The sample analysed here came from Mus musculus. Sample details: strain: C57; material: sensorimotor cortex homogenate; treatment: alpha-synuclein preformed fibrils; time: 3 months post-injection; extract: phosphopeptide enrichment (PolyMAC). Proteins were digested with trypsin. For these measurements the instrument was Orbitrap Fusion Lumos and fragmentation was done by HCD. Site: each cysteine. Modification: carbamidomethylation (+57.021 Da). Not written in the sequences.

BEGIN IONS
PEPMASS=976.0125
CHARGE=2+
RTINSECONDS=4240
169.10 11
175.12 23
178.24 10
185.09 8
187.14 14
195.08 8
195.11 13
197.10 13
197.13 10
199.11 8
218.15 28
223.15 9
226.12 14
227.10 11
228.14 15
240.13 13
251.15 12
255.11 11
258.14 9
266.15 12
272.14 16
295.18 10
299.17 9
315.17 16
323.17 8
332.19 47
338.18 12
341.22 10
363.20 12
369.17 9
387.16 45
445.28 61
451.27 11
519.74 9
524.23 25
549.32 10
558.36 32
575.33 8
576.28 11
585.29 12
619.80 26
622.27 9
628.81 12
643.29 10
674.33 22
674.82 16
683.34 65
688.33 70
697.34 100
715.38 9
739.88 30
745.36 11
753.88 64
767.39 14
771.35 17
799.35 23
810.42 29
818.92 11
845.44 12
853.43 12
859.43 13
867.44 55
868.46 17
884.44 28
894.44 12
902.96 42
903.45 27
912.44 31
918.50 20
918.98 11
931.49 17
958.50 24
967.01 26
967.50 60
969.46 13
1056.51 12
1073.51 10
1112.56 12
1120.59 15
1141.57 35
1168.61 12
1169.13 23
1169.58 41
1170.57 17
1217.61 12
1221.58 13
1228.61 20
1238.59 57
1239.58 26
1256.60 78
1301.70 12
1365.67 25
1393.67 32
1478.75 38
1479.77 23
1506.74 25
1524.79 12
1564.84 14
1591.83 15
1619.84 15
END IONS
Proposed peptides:
1) DRDHFQLGSLSHLLNAK 99%
Chemical formula: C85H135N27O26; Monoisotopic mass: 1950.0072 Da; Mass error: +1.7 ppm; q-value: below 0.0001; Source protein: AP-3 complex subunit beta-2 (Ap3b2, Q9JME5); Residues: 618-634; Taxon: Mus musculus; Residues whose order the peaks leave open: F5-Q6, S9-L10
Explained peaks:
218.15,y2
223.15,int. HL-CO
228.14,int. LN
240.13,int. LGS-H2O
251.15,int. HL
255.11,b2-NH3
258.14,int. LGS
272.14,b2
299.17,int. QLG
315.17,y3-NH3
332.19,y3
338.18,int. LSH
341.22,int. LLN
387.16,b3
445.28,y4
451.27,int. LSHL
519.74,b9-H2O²⁺
524.23,b4
558.36,y5
576.28,b10-H2O²⁺
585.29,b10²⁺
619.80,b11-H2O²⁺
628.81,b11²⁺
688.33,b12-H2O²⁺
697.34,b12²⁺
745.36,b13-NH3²⁺
753.88,b13²⁺
799.35,b6
810.42,b14²⁺
867.44,b15²⁺
884.44,a7
894.44,b16-NH3²⁺
902.96,b16²⁺
912.44,b7
918.50,y16²⁺
967.01,prec-H2O²⁺
967.50,prec-NH3²⁺
969.46,b8
1141.57,a10
1169.58,b10
1228.61,a11
1238.59,b11-H2O
1239.58,b11-NH3
1256.60,b11
1365.67,a12
1393.67,b12
1478.75,a13
1506.74,b13
1564.84,y14
1591.83,a14
1619.84,b14